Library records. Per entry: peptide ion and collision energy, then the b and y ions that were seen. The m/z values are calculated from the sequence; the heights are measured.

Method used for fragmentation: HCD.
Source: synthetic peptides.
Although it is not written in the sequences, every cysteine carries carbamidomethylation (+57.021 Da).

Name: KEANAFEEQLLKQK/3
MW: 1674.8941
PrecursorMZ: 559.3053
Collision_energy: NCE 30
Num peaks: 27
147.113 59 y1
258.145 41 b2
275.171 39 y2
315.221 22 y5(2+)
379.250 27 y6(2+)
395.690 7 b7(2+)
403.266 77 y3
443.225 19 b4
443.771 42 y7(2+)
460.211 25 b8(2+)
508.293 25 y8(2+)
514.262 61 b5
516.350 100 y4
524.241 15 b9(2+)
581.827 48 y9(2+)
617.346 78 y10(2+)
629.434 92 y5
661.330 82 b6
757.493 46 y6
765.402 15 b13(2+)
774.407 12 y13(2+)
790.373 88 b7
886.536 49 y7
919.416 42 b8
1015.578 25 y8
1047.474 38 b9
1160.558 17 b10

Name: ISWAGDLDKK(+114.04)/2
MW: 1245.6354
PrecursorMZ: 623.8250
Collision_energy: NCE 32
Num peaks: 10
201.123 31 b2
261.156 27 y1
389.251 31 y2
504.278 17 y3
617.362 28 y4
732.389 18 y5
789.410 100 y6
860.447 85 y7
1046.526 25 y8
1133.559 34 y9

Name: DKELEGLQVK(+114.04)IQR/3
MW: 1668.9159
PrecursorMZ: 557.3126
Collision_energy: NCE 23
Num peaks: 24
175.119 3 y1
303.178 3 y2
329.703 1 y4(2+)
379.238 2 y5(2+)
416.262 4 y3
443.267 2 y6(2+)
457.235 2 b8(2+)
486.256 12 b4
506.769 1 b9(2+)
528.320 3 y8(2+)
592.841 1 y9(2+)
615.298 4 b5
627.838 2 b10(2+)
649.383 2 y10(2+)
658.399 7 y4
672.320 100 b6
684.380 2 b11(2+)
713.904 5 y11(2+)
748.409 1 b12(2+)
757.468 6 y5
785.404 11 b7
885.526 2 y6
913.463 3 b8
1012.531 2 b9

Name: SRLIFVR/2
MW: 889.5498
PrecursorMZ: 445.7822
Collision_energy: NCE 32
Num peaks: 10
175.119 100 y1
244.140 12 b2
274.187 6 y2
357.224 4 b3
402.266 4 y6(2+)
421.256 28 y3
470.309 19 b4
534.340 30 y4
617.377 46 b5
716.445 23 b6

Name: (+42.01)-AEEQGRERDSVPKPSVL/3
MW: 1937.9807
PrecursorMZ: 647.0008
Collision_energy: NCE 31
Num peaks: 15
132.102 3 y1
231.170 11 y2
243.098 3 b2
415.255 23 y4
499.736 3 b8(2+)
557.250 24 b9(2+)
600.766 8 b10(2+)
640.403 6 y6
650.300 37 b11(2+)
698.826 5 b12(2+)
762.874 100 b13(2+)
811.400 5 b14(2+)
854.916 4 b15(2+)
904.450 3 b16(2+)
913.474 3 y16(2+)

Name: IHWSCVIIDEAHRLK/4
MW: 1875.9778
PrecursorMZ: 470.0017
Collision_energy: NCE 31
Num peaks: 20
147.113 7 y1
251.150 24 b2
260.197 2 y2
312.701 6 y5(2+)
342.650 8 b5(2+)
377.222 14 y6(2+)
416.298 8 y3
434.735 43 y7(2+)
437.230 15 b3
491.277 100 y8(2+)
524.262 13 b4
547.819 78 y9(2+)
553.357 15 y4
597.354 16 y10(2+)
624.394 17 y5
684.292 33 b5
753.437 17 y6
783.361 25 b6
868.464 42 y7
981.548 9 y8

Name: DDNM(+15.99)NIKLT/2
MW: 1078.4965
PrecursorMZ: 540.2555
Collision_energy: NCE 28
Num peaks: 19
120.066 79 y1
231.061 24 b2
233.150 61 y2
345.104 18 b3
361.245 96 y3
368.207 3 y6(2+)
424.184 13 b7(2+)
425.229 30 y7(2+)
474.329 12 y4
480.726 14 b8(2+)
482.742 5 y8(2+)
492.139 19 b4
588.372 25 y5
606.182 24 b5
719.266 100 b6
735.407 19 y6
847.361 20 b7
849.450 17 y7
960.445 35 b8

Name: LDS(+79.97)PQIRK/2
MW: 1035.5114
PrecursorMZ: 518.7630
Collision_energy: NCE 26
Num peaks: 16
147.113 9 y1
229.118 16 b2
303.214 21 y2
321.208 32 y5(2+)
396.117 49 b3
404.707 100 y6(2+)
416.298 12 y3
445.710 2 b7(2+)
462.221 29 y7(2+)
544.357 5 y4
621.228 5 b5
641.409 96 y5
734.312 5 b6
808.408 9 y6
890.413 10 b7
923.435 8 y7

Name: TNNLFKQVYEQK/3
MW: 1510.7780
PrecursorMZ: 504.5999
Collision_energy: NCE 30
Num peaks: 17
147.113 17 y1
216.098 83 b2
275.171 25 y2
333.676 2 y5(2+)
359.698 4 b6(2+)
404.214 17 y3
461.753 4 y7(2+)
535.287 3 y8(2+)
567.277 100 y4
591.830 5 y9(2+)
619.314 2 b10(2+)
648.851 17 y10(2+)
666.346 51 y5
705.872 2 y11(2+)
718.388 6 b6
794.404 32 y6
846.447 8 b7

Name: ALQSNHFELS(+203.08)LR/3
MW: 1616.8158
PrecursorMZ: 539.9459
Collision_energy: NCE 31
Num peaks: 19
175.119 28 y1
185.128 100 b2
288.203 9 y2
313.187 23 b3
400.219 4 b4
552.788 23 y7(2+)
578.314 11 y3
609.809 7 y8(2+)
651.321 15 b6
653.325 28 y9(2+)
691.398 21 y4
717.355 59 y10(2+)
773.897 9 y11(2+)
798.389 7 b7
820.441 27 y5
927.432 10 b8
967.509 42 y6
1040.516 7 b9
1104.568 25 y7